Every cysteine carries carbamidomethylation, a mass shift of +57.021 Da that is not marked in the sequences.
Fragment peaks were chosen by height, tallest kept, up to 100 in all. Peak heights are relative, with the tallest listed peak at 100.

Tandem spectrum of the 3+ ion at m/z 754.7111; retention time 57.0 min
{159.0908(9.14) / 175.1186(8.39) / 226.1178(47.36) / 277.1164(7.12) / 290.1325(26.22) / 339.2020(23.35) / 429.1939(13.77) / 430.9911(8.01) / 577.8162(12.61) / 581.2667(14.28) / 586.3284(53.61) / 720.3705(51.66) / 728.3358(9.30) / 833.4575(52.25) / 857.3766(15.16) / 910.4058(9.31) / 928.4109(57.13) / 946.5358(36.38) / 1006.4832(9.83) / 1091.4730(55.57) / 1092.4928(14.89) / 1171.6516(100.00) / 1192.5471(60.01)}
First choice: GHATDVFEAYPQLLTEMALR
P(correct): 90%
Mods: none
Calculated mass: 2261.1151 Da
Precursor mass error: -1.6 ppm
Matched intensity: 82%
Backbone bonds with an ion: 9 of 19
Order taken from the database: G1-V6, P11-Q12, T15-L19
Peaks accounted for:
m/z 175.12: y_1
m/z 720.37: y_6
m/z 833.46: y_7
m/z 946.54: y_8
m/z 1171.65: y_10
m/z 586.33: y_10^2
m/z 581.27: b_6
m/z 728.34: b_7
m/z 857.38: b_8
m/z 429.19: b_8^2
m/z 928.41: b_9
m/z 1091.47: b_10
m/z 577.82: y_10-17^2
m/z 910.41: b_9-18
m/z 226.12: int(PQ)
m/z 277.12: int(FE)
m/z 339.20: int(PQL)

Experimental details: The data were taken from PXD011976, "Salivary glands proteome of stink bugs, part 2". The biological material was derived from Nezara viridula. Sample details: material: salivary glands; sex and stage: mature female; extract: soluble protein extract, trypsin digest. enzyme=trypsin. Spectra were acquired on Q Exactive Plus.